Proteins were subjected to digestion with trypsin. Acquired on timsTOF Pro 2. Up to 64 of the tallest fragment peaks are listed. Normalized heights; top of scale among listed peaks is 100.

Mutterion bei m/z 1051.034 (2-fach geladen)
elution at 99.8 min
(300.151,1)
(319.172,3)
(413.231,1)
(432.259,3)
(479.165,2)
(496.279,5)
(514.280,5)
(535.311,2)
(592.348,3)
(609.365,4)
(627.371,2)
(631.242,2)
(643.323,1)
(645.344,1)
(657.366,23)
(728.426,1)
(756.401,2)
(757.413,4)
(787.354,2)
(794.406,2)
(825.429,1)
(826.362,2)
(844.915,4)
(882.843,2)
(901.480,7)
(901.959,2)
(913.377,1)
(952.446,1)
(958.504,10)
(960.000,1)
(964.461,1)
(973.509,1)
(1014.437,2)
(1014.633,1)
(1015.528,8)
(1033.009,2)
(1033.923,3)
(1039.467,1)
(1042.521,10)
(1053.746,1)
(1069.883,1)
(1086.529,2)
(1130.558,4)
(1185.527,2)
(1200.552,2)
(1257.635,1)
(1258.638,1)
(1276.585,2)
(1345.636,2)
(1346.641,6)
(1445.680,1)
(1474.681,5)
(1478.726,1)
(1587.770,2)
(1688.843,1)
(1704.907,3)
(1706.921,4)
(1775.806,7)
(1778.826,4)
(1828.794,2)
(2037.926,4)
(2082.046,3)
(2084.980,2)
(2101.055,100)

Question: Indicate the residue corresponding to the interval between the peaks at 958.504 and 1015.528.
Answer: The match is glycine (G): gap 57.024, residue mass 57.021.

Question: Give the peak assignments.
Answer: 319.172: y3 +GSR, 432.259: y4 +L, 657.366: y6 +PQ, 901.480: y8 +PF, 958.504: y9 +G, 1015.528: y10 +G, 1130.558: y11 +D, 1258.638: y12 +Q, 1345.636: y13 +S, 1474.681: y14 +E, 1587.770: y15 +I, 794.406: y15²⁺, 1688.843: y16 +T, 844.915: y16²⁺, 300.151: b3 +EGI, 514.280: b5 +IT, 627.371: b6 +I, 756.401: b7 +E, 1086.529: b10 +SQD, 1200.552: b12 +GG, 496.279: b5-H2O, 609.365: b6-H2O, 825.429: b8-H2O, 1042.521: prec-NH3²⁺, 2101.055: prec

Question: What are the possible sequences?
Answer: EGIITIESQDGGPFPQLGSR
Estimated confidence: 0.99

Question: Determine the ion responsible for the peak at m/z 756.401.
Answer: m/z 756.401 is due to b7, that is, the first 7 residues (EGIITIE), charge 1+.

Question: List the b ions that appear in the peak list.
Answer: b3, b5, b6, b7, b10 and b12.

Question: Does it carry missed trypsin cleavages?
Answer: No missed sites.